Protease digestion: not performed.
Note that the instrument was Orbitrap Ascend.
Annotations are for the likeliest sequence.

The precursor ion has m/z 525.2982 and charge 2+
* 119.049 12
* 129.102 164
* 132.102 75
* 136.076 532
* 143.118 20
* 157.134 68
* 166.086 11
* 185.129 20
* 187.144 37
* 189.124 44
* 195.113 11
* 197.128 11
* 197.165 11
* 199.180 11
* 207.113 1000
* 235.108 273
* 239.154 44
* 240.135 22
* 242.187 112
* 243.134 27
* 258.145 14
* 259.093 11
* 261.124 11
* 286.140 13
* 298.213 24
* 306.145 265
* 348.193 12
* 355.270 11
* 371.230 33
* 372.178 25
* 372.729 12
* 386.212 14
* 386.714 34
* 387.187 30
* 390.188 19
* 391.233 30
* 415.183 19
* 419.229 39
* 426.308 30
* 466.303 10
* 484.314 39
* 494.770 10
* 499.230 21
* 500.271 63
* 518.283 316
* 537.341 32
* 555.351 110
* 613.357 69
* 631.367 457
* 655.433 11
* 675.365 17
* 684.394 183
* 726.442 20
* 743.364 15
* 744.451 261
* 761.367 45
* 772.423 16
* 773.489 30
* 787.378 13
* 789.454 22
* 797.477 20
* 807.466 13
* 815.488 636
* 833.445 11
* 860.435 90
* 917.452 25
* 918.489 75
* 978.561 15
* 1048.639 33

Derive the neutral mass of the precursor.
The value is 1048.582 Da, the product of (m/z − 1.00728) and 2.

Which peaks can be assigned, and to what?
132.102 y1 +L, 390.188 y3 +EE, 518.283 y4 +K, 631.367 y5 +I, 744.451 y6 +I, 372.729 y6++, 815.488 y7 +A, 978.561 y8 +Y, 235.108 b2 +AY, 306.145 b3 +A, 419.229 b4 +I, 789.454 b7 +IKE, 918.489 b8 +E, 243.134 y2-H2O, 372.178 y3-H2O, 500.271 y4-H2O, 613.357 y5-H2O, 726.442 y6-H2O, 797.477 y7-H2O, 772.423 b7-NH3, 386.714 b7-NH3++, 207.113 a2, 391.233 a4, 157.134 int. AI-CO, 185.129 int. AI, 240.135 int. KE-H2O, 242.187 int. IK, 258.145 int. KE, 259.093 int. EE, 298.213 int. AII, 348.193 int. YAI, 355.270 int. IIK, 371.230 int. IKE, 387.187 int. KEE, 426.308 int. AIIK, 484.314 int. IIKE, 136.076 imm(Y)

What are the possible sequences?
AYAIIKEEL
Reliability: 99%